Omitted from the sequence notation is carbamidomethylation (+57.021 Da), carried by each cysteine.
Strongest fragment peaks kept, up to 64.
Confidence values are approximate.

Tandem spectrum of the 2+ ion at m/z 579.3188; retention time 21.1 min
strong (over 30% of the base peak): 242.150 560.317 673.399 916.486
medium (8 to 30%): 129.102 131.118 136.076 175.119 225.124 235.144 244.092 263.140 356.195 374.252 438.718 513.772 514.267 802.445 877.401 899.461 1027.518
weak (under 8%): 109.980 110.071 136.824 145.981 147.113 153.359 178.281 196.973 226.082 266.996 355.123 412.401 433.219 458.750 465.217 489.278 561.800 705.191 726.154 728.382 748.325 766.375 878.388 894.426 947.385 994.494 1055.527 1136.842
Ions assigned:
ion	m/z
y1	175.119
y3	374.252
y4	489.278
y5	560.317
y6	673.399
y7	802.445
y8	916.486
y8^2	458.750
b2	242.150
b3	356.195
y8-NH3	899.461
y9-NH3	1027.518
y9-H2O^2	513.772
y9-NH3^2	514.267
b2-NH3	225.124
b7-H2O	766.375
internal-NE-H2O	226.082
internal-NE	244.092
Top candidate: LQNELADAKR
Certainty: 0.99
Chemical formula: C48H84N16O17
Share of listed intensity explained: 61%
Backbone bonds with an ion: 7 of 9
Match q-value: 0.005
Neutral mass: 1156.623 Da

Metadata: Experimental condition: organism: Pseudodiploria clivosa; material: coral nubbin (tissue with skeleton). The enzyme used for digestion was trypsin. The spectra were recorded on Orbitrap Fusion Lumos.